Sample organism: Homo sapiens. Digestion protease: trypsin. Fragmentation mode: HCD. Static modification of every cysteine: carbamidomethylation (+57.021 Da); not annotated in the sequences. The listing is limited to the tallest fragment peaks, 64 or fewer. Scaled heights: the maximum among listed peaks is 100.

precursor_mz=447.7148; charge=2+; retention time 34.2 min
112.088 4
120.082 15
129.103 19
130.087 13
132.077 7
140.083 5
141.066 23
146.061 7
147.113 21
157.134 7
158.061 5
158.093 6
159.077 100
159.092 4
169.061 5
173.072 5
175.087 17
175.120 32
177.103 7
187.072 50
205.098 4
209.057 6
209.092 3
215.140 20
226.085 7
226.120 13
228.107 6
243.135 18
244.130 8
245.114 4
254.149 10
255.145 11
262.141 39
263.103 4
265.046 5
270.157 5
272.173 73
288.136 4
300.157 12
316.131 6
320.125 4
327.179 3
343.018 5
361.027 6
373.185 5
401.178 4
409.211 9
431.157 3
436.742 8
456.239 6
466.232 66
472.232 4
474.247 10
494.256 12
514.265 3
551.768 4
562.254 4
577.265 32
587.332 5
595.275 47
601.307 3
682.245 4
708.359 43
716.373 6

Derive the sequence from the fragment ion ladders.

At charge 2+, a precursor m/z of 447.7148 gives a neutral mass of 893.415 Da.

y ladder, read from the C-terminal end, beginning with water plus a proton (19.018):
y1 147.113: +128.095 = K
y2 262.141: +115.028 = D
y3 409.211: +147.070 = F
y4 466.232: +57.021 = G
y5 595.275: +129.043 = E
y6 708.359: +113.084 = L/I
Gap between the last y ion and the whole peptide (MH+): 186.06 = tentatively W, or A + D, or E + G, order unknown

b series | from N-terminus | start H+ (1.007):
b 187.072: +186.065 = tentatively W, or A + D, or E + G, order unknown
b 300.157: +113.085 = L/I

From these steps alone: [186.065]LEGFDK. L = Leu or Ile.

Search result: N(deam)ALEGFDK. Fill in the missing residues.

Gap 186.065 -> N(deam)A (186.064)
Total: 893.413 Da calculated, 893.415 Da from the precursor.

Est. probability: 0.99
Peak labels: 120.082 is immonium F, 129.103 is y1-H2O+, 130.087 is y1-NH3+, 147.113 is y1+, 159.077 is a2+, 169.061 is b2-H2O+, 177.103 is int GF-CO, 187.072 is b2+, 205.098 is int GF, 215.140 is int LE-CO, 243.135 is int LE, 244.130 is y2-H2O+, 245.114 is y2-NH3+, 262.141 is y2+, 263.103 is int FD, 300.157 is b3+, 320.125 is int GFD, 409.211 is y3+, 466.232 is y4+, 577.265 is y5-H2O+, 595.275 is y5+, 708.359 is y6+